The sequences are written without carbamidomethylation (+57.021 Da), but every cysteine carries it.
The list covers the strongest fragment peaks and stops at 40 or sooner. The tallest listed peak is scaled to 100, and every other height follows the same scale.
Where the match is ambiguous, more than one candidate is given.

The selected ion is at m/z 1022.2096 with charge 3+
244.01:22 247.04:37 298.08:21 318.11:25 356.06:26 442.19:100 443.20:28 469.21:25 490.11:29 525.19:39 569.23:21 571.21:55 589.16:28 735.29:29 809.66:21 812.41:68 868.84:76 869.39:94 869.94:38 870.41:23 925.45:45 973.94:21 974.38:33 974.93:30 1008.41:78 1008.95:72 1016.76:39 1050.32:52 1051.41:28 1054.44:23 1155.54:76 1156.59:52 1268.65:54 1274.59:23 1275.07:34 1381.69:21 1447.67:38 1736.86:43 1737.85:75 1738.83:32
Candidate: GDAVM(ox)VLSVDDPLPEEILTEILKEPGIR (good)
Chemical formula: C135H226N32O46S; Calculated mass: 3063.6050 Da; Share of listed intensity explained: 46%; Backbone bonds with an ion: 13 of 27; Protein: D-3-phosphoglycerate dehydrogenase (Tery_4196, Q10X24); Position in protein: 493-520; Precursor neutral mass: 3063.607 Da; Order not fixed by the main ion series: G1-A3, V4-M5, L7-D11, P12-L13, P14-E16, L22-K23, P25-R28
Peak annotations: 244.01 b3, 442.19 y4, 443.20 y4 iso1, 490.11 b5, 571.21 y5, 589.16 b6, 812.41 y7, 869.39 y15++, 925.45 y8, 974.38 y17++, 1054.44 y9, 1155.54 y10, 1156.59 y10 iso1, 1268.65 y11, 1381.69 y12, 1736.86 y15

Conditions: Source organism: Trichodesmium erythraeum IMS101. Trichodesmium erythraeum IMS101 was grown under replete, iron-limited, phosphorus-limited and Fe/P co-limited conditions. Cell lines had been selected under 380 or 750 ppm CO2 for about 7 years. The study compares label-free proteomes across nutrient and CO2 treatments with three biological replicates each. Sample conditions: strain: IMS101. Proteolysis was carried out with trypsin. Spectra from Orbitrap Fusion. Fragment tolerance: 0.5 m/z.